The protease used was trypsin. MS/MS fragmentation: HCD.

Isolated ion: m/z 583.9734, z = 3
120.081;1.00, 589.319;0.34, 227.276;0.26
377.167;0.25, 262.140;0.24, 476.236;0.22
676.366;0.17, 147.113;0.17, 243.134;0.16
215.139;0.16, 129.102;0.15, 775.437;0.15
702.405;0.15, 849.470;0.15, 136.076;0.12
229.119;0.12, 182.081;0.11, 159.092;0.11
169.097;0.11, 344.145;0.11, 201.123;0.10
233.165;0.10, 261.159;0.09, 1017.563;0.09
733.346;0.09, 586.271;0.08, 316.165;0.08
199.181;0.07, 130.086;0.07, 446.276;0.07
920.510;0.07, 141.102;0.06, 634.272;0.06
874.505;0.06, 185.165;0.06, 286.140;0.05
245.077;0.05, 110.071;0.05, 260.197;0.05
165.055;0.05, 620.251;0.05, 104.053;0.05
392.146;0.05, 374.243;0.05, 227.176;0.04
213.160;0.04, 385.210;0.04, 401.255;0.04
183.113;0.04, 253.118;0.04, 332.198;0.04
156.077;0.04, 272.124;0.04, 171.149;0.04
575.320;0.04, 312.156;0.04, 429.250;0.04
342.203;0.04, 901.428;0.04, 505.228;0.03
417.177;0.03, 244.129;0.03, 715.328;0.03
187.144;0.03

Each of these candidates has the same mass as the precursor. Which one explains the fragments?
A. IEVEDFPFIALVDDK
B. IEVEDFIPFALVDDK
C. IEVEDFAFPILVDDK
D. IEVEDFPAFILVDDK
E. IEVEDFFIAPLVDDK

Chosen: D (IEVEDFPAFILVDDK). Matching b and y ions: 11 for A, 10 for B, 11 for C, 14 for D and 10 for E.

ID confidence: confident
Peak assignments:
120.08  imm. F
589.32  y5
377.17  y3
262.14  y2
476.24  y4
147.11  y1
243.13  b2
215.14  a2
129.10  y1-18
702.41  y6
849.47  y7
169.10  internal-PA
344.15  internal-VED
233.17  internal-FI-28
261.16  internal-FI
1017.56  y9
733.35  b6
586.27  b5
316.17  internal-FPA
199.18  internal-IL-28
130.09  y1-17
920.51  y8
141.10  internal-PA-28
185.17  internal-LV-28
245.08  internal-ED
392.15  internal-EDF
374.24  internal-FIL
227.18  internal-IL
213.16  internal-LV
332.20  internal-AFI
429.25  internal-PAFI
342.20  b3
901.43  b8
244.13  y2-18
715.33  b6-18
Probably co-isolated: IDGVFGDTAVVTEWLK, 3+, precursor 583.98. Ions: b2 229.12, y2 260.20, b3 286.14, b4 385.21, y3 446.28, y4 575.32, y5 676.37, y6 775.44, y7 874.51